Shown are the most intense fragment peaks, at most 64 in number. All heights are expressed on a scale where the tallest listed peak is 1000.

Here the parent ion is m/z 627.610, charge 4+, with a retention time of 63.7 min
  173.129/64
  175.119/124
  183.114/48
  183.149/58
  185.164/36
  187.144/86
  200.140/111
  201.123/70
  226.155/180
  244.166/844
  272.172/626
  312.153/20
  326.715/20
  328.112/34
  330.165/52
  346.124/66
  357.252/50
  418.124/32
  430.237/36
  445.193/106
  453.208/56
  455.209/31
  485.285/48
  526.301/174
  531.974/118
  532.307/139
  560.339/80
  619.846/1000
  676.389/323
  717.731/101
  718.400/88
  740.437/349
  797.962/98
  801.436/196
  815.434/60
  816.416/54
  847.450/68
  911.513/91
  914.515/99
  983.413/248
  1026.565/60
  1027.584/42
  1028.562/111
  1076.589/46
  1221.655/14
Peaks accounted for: 244.166 y2 +PK | 357.252 y3 +I | 801.436 y7 | 914.515 y8 +I | 1028.562 y9 +N | 326.715 b5 2+ | 619.846 b11 2+ | 676.389 b12 2+ +L | 740.437 b13 2+ +K | 531.974 b14 3+ +N | 911.513 b16 2+ +ID | 1026.565 b18 2+ +TE | 717.731 b19 3+ +V | 226.155 y2-H2O | 1221.655 b11-NH3 | 173.129 int. TV-CO | 183.114 int. TV-H2O | 201.123 int. TV | 312.153 int. IDT-H2O | 328.112 int. DTE-H2O | 330.165 int. IDT | 346.124 int. DTE | 445.193 int. DTEV | 532.307 b14 3+ iso1
Suggested sequence: (ac)-ALLRRPTVSSDLKNIDTEVIPK [probable]
Calculated monoisotopic mass: 2506.4119 Da
Intensity explained: 65%
Cleavages seen: 10 of 21
Protein match: G2/mitotic-specific cyclin-B2 (Ccnb2, P30276)
Taxon: Mus musculus
Observed mass: 2506.411 Da

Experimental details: The sample originates from Mus musculus. Conditions of this sample: material: nuclear extract; extract: GFP-trap immunoprecipitate. The digestion used trypsin. Spectra were recorded on Q Exactive HF-X using HCD fragmentation.